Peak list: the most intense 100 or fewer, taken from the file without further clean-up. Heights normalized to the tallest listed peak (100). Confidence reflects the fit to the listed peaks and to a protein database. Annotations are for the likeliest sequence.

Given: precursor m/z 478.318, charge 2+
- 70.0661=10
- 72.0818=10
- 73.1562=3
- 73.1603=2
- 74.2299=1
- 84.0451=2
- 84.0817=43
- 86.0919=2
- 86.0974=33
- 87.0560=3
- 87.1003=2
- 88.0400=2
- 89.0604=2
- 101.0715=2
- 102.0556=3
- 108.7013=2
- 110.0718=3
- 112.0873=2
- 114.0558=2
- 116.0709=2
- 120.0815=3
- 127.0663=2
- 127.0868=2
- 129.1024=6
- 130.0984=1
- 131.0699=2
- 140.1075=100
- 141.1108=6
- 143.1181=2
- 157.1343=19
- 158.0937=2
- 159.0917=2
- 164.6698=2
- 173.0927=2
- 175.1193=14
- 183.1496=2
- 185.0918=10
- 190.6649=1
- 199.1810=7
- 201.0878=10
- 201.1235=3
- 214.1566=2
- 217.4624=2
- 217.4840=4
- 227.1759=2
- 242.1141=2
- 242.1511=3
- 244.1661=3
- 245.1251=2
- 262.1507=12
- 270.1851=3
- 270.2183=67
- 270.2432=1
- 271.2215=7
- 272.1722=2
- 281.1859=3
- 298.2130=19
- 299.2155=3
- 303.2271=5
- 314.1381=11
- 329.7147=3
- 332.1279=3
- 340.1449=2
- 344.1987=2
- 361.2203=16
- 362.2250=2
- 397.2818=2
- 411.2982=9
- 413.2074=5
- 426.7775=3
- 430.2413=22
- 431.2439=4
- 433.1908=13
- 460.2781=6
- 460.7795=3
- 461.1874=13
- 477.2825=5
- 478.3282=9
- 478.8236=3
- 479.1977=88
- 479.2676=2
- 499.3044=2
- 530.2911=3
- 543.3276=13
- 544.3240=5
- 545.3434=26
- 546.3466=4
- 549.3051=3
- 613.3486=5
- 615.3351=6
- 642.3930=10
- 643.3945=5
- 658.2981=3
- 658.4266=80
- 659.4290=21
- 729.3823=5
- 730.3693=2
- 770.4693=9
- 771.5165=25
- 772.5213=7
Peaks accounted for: [(658.4266, "y5"), (270.2183, "a2"), (86.0974, "immonium L/I"), (545.3434, "y4"), (771.5165, "y6"), (659.4290, "y5 isotope"), (298.2130, "b2"), (157.1343, "a1"), (361.2203, "y3"), (175.1193, "y1"), (262.1507, "y2"), (72.0818, "immonium V"), (411.2982, "b3"), (772.5213, "y6 isotope"), (271.2215, "a2 isotope"), (199.1810, "internal LL-CO"), (546.3466, "y4 isotope"), (299.2155, "b2 isotope"), (281.1859, "b2-NH3"), (329.7147, "y5++"), (112.0873, "immonium R-NH3"), (227.1759, "internal LL"), (245.1251, "y2-NH3"), (158.0937, "y1-NH3"), (87.1003, "immonium L/I isotope"), (362.2250, "y3 isotope"), (397.2818, "internal LK[Propionyl]V")]
Proposed sequence: K[Propionyl]LLK[Propionyl]VSR [0.90]
Modifications: propionylation on K1 and propionylation on K4
Elemental formula: C44H82N12O11
Calculated monoisotopic mass: 954.6226 Da
Matched intensity: 43%
Backbone bonds with an ion: 6 of 6
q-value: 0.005
Protein's organism: Homo sapiens
Precursor neutral mass: 954.621 Da

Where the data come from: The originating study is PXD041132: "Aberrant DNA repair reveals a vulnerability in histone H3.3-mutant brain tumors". The origin of the sample is Homo sapiens. Conditions of this sample: strain: U2OS; material: cells (histone gel bands from total extract). The enzyme used for digestion was trypsin. Mass spectrometer: Q Exactive HF. Fragmentation method: HCD.